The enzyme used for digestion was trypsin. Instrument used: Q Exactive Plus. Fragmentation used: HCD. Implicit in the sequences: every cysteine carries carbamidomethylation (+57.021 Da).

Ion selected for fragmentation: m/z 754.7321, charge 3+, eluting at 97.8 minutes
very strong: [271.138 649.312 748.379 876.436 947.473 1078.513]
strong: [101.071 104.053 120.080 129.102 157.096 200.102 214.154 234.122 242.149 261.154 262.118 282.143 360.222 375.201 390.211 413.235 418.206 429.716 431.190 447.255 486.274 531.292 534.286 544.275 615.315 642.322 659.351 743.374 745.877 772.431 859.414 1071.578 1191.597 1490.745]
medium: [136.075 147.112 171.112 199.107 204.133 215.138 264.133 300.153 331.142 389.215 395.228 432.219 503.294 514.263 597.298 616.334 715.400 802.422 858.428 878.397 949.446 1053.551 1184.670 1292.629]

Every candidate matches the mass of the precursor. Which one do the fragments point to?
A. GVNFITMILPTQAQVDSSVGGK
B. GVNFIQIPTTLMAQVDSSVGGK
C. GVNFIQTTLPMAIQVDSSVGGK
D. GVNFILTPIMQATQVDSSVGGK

Answer: B, GVNFIQIPTTLMAQVDSSVGGK. Matched b and y fragment ions: 15 for A, 24 for B, 18 for C and 14 for D.

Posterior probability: 99%
Annotation:
| m/z | ion |
|---|---|
| 101.071 | immonium Q |
| 104.053 | immonium M |
| 120.080 | immonium F |
| 129.102 | a2 |
| 147.112 | y1 |
| 157.096 | b2 |
| 171.112 | internal-PT-CO |
| 199.107 | internal-PT |
| 200.102 | internal-AQ |
| 204.133 | y2 |
| 214.154 | internal-IQ-CO |
| 215.138 | internal-TL |
| 234.122 | internal-NF-CO |
| 242.149 | internal-IQ |
| 261.154 | y3 |
| 262.118 | internal-NF |
| 271.138 | b3 |
| 282.143 | internal-PTT-H2O |
| 300.153 | internal-PTT |
| 331.142 | internal-MAQ |
| 360.222 | y4 |
| 375.201 | internal-NFI |
| 389.215 | internal-FIQ |
| 390.211 | a4 |
| 413.235 | internal-IPTT |
| 418.206 | b4 |
| 429.716 | y9-H2O++ |
| 447.255 | y5 |
| 503.294 | a5 |
| 514.263 | b5-NH3 |
| 531.292 | b5 |
| 534.286 | y6 |
| 544.275 | internal-PTTLM |
| 615.315 | internal-PTTLMA |
| 642.322 | b6-NH3 |
| 649.312 | y7 |
| 659.351 | b6 |
| 745.877 | y15++ |
| 748.379 | y8 |
| 772.431 | b7 |
| 802.422 | y16++ |
| 858.428 | y9-H2O |
| 859.414 | y9-NH3 |
| 876.436 | y9 |
| 947.473 | y10 |
| 1053.551 | y20++ |
| 1071.578 | b10 |
| 1078.513 | y11 |
| 1184.670 | b11 |
| 1191.597 | y12 |
| 1490.745 | y15 |